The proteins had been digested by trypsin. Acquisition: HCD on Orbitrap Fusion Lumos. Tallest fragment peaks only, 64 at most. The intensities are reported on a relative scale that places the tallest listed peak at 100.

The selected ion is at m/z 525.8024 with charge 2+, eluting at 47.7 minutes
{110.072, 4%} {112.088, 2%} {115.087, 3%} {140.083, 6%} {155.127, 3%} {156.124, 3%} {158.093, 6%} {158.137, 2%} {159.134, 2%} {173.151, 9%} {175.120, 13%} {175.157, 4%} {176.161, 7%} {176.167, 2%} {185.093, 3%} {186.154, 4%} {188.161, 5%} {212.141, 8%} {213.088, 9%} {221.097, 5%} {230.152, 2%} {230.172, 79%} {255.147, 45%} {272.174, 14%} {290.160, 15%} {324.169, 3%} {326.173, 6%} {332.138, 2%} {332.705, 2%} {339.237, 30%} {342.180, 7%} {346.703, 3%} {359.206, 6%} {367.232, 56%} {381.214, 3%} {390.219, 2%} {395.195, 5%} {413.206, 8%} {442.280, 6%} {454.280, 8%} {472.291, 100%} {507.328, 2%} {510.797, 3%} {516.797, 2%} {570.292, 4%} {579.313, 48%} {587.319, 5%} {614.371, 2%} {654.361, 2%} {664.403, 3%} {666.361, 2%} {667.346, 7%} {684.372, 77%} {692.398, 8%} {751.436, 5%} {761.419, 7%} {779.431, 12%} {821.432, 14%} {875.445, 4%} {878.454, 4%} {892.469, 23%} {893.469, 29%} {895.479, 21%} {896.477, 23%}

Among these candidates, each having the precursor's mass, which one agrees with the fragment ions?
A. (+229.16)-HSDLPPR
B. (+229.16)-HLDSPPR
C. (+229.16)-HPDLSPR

C

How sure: near certain, 99%
Peak annotations: 175.12 (y1), 272.17 (y2), 359.21 (y3), 472.29 (y4), 587.32 (y5), 684.37 (y6), 367.23 (b1), 579.31 (b3), 692.40 (b4), 346.70 (b4^2+), 779.43 (b5), 390.22 (b5^2+), 158.09 (y1-NH3), 255.15 (y2-NH3), 342.18 (y3-NH3), 454.28 (y4-H2O), 570.29 (y5-NH3), 666.36 (y6-H2O), 667.35 (y6-NH3), 761.42 (b5-H2O), 381.21 (b5-H2O^2+), 339.24 (a1), 664.40 (a4), 751.44 (a5), 516.80 (precursor-H2O^2+), 185.09 (int(SP)), 213.09 (int(PD)), 326.17 (int(PDL)), 413.21 (int(PDLS)), 110.07 (H immonium), 112.09 (R-NH3 immonium), 230.17 (whole tag)